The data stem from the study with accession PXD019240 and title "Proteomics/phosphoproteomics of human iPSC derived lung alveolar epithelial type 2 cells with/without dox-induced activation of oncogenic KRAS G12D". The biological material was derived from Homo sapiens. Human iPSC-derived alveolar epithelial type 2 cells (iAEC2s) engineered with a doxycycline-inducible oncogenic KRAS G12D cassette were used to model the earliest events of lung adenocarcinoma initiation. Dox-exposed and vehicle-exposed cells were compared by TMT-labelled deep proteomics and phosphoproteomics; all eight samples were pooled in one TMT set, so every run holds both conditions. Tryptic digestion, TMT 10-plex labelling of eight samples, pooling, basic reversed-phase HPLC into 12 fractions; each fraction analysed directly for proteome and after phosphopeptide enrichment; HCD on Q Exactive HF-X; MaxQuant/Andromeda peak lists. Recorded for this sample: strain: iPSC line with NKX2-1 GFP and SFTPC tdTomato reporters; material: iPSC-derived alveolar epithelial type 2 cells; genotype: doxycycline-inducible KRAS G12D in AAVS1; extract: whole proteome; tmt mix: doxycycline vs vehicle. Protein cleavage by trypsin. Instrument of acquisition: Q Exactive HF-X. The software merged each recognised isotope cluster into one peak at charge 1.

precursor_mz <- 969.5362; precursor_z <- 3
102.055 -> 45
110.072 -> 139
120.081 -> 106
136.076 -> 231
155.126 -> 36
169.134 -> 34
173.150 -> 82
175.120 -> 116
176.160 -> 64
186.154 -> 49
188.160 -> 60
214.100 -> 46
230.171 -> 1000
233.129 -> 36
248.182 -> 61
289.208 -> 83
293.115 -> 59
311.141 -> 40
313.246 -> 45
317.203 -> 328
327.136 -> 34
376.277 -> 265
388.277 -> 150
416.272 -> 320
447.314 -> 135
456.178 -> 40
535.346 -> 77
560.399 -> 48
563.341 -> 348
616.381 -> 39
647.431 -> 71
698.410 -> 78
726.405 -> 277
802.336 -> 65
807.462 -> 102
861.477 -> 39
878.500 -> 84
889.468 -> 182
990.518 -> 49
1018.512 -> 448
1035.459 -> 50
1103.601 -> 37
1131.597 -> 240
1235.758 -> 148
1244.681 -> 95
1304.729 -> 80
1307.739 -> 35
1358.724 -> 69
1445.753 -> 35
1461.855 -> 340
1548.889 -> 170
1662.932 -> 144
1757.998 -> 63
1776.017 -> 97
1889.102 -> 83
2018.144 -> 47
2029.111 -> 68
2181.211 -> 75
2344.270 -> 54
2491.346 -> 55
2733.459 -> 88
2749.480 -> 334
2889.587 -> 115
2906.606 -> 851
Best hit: [TMT6plex]-SVFYYEILNSPEK[TMT6plex]AC[Carbamidomethyl]SLAK[TMT6plex]
Chance of being right: 0.99
Mods: a TMT 6/10/11-plex tag on the N-terminus, a TMT 6/10/11-plex tag on K13, carbamidomethylation on C15 and a TMT 6/10/11-plex tag on K19 | Calculated monoisotopic mass: 2905.5868 Da | Precursor error: -0.0 ppm | Cleavages seen: 17 of 18 | Precursor neutral mass: 2905.587 Da | Residues whose order the peaks leave open: P11-E12
Peaks accounted for:
* 102.055 = E immonium
* 120.081 = F immonium
* 136.076 = Y immonium
* 230.171 = intact tag
* 289.208 = a1
* 293.115 = int YE
* 311.141 = int FY
* 317.203 = b1
* 327.136 = int YY
* 376.277 = y1
* 388.277 = a2
* 416.272 = b2
* 447.314 = y2
* 456.178 = int YYE
* 535.346 = a3
* 560.399 = y3
* 563.341 = b3
* 647.431 = y4
* 698.410 = a4
* 726.405 = b4
* 807.462 = y5
* 861.477 = y6-NH3
* 878.500 = y6
* 889.468 = b5
* 990.518 = a6
* 1018.512 = b6
* 1103.601 = a7
* 1131.597 = b7
* 1235.758 = y7
* 1244.681 = b8
* 1358.724 = b9
* 1445.753 = b10
* 1461.855 = y9
* 1548.889 = y10
* 1662.932 = y11
* 1757.998 = y12-H2O
* 1776.017 = y12
* 1889.102 = y13
* 2018.144 = y14
* 2029.111 = b13
* 2181.211 = y15
* 2344.270 = y16
* 2491.346 = y17
* 2906.606 = prec